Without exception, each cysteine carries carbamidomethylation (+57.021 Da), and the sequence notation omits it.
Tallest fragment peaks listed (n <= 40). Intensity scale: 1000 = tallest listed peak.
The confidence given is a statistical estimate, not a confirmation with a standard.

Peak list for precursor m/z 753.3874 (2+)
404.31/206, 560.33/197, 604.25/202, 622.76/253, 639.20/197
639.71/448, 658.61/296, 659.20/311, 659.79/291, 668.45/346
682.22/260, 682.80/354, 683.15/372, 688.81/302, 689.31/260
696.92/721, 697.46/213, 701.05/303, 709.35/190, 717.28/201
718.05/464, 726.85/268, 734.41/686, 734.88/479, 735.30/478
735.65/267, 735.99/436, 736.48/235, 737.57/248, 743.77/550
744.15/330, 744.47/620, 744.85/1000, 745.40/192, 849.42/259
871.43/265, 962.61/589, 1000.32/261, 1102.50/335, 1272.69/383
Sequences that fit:
1) IGQNMLDKSDAVSK	near certain, 99%
Elemental formula: C62H108N18O23S; Bonds covered: 8 of 13; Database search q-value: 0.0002; Measured neutral mass: 1504.760 Da; Order not shown by the fragments: N4-M5, K8-D10, A11-V12, S13-K14
Identified fragments: y4 404.31, y7 734.41, y8 849.42, y9 962.61, y11^2+ 604.25, y12^2+ 668.45, y13^2+ 696.92, b10 1102.50, b12 1272.69, precursor-H2O^2+ 744.47

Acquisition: The biological source of the sample is Arabidopsis thaliana. The study searches for proteins interacting with ARGONAUTE 1 (AGO1) in Arabidopsis seedlings grown under copper deficiency or copper sufficiency. Twin-Strep-tagged AGO1 complexes from independent transgenic lines were affinity purified and identified by tandem MS, with a TST-GFP line as a control for nonspecific binding. Protein digestion was performed with trypsin. Spectra were recorded on Orbitrap Fusion using CID fragmentation. The fragment scans are low resolution (about ±0.5 m/z).